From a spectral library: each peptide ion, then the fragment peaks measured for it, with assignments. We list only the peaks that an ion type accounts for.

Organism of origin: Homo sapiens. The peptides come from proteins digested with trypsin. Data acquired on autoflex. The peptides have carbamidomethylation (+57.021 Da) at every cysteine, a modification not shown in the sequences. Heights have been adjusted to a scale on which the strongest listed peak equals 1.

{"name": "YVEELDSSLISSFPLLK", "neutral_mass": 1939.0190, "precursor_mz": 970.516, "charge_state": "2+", "MZ": [235.140,263.138,392.182,470.330,493.230,521.223,617.396,634.305,704.430,749.329,791.464,836.367,839.442,904.550,961.499,1018.466,1036.483,1037.483,1104.664,1149.562,1191.706,1192.714,1306.726,1307.729], "abundance": [0.09,0.26,0.17,0.64,0.09,0.41,0.10,0.47,0.30,0.34,1.00,0.14,0.22,0.51,0.22,0.17,0.10,0.12,0.35,0.09,0.12,0.16,0.15,0.18], "annotation": ["a(2)","b(2)","b(3)","y(4)","a(4)","b(4)","y(5)","b(5)","y(6)","b(6)","y(7)","b(7)","y(15)++","y(8)","prec-H2O++","b(9)-H2O","b(9)","b(9) isotope","y(10)","b(10)","y(11)","y(11) isotope","y(12)","y(12) isotope"]}
Confidence: confident

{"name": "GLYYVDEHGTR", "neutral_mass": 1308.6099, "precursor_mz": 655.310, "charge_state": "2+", "MZ": [333.187,334.174,470.246,488.723,489.229,497.233,508.720,561.259,570.259,599.290,646.305,696.303,714.311,813.382,976.446,1139.508], "abundance": [0.28,0.24,0.14,0.10,0.12,0.08,0.07,0.21,0.28,0.36,0.15,0.07,1.00,0.98,0.76,0.24], "annotation": ["y(3)","b(3)","y(4)","y(8)++","y(8)++ isotope","b(4)","b(9)-H2O++","y(9)-H2O++","y(9)++","y(5)","prec-H2O++","y(6)-H2O","y(6)","y(7)","y(8)","y(9)"]}
Confidence: confident

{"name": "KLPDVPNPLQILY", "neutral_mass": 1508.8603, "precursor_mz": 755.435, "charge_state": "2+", "MZ": [295.162,431.245,487.780,551.812,553.330,608.362,663.383,664.897,665.401,746.422,746.440,764.424,974.575,1102.622,1215.719,1268.690], "abundance": [0.44,0.18,0.52,0.84,0.37,0.30,0.36,0.18,0.26,0.19,0.22,1.00,0.49,0.78,0.20,0.16], "annotation": ["y(2)","b(8)++","b(9)++","b(10)++","b(5)","b(11)++","internal PNPLQI","b(12)++","b(12)++ isotope","b(7)-H2O","y(6)","b(7)","b(9)","b(10)","b(11)","y(11)"]}
Confidence: confident